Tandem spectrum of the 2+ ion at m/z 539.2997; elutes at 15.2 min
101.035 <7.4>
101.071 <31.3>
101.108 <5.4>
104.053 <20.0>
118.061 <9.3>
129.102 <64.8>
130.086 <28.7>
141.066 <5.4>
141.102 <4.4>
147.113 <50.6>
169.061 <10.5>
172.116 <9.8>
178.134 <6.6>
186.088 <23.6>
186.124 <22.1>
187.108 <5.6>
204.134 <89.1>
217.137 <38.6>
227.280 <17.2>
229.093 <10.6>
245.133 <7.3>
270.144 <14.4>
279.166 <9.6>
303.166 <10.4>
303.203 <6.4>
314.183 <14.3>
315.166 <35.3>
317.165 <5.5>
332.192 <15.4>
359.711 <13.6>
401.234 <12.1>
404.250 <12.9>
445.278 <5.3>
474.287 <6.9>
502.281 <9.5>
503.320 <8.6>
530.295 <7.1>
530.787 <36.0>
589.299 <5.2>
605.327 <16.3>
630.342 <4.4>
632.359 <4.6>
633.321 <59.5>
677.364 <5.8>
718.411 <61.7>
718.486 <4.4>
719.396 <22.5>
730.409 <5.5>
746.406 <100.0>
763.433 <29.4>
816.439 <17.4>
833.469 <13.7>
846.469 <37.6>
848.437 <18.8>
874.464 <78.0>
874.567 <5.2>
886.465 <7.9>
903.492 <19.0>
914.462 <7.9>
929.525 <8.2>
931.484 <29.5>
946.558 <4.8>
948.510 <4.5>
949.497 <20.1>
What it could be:
- MIRTMLQGK (firm, 99%)
Mods: none
Elemental formula: C45H84N14O12S2
Share of listed intensity explained: 77%
Cleavages seen: 8 of 8
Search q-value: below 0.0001
Residues whose order the peaks leave open: none
Fragment ions: imm Q = 101.07 | imm K = 101.11 | imm M = 104.05 | y1-H2O = 129.10 | y1-NH3 = 130.09 | y1 = 147.11 | QG internal = 186.09 | y2-H2O = 186.12 | y2-NH3 = 187.11 | y2 = 204.13 | a2 = 217.14 | b2 = 245.13 | y3-H2O = 314.18 | y3-NH3 = 315.17 | b5++ = 317.17 | y3 = 332.19 | b3 = 401.23 | y4 = 445.28 | a4 = 474.29 | b4 = 502.28 | prec-H2O++ = 530.30 | prec-NH3++ = 530.79 | a5 = 605.33 | b5 = 633.32 | y6 = 677.36 | a6 = 718.41 | b6 = 746.41 | y7-NH3 = 816.44 | y7 = 833.47 | a7 = 846.47 | b7 = 874.46 | a8 = 903.49 | b8-NH3 = 914.46 | y8-NH3 = 929.53 | b8 = 931.48 | y8 = 946.56

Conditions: Peptides were generated by digestion with trypsin. For these spectra the fragmentation method was HCD.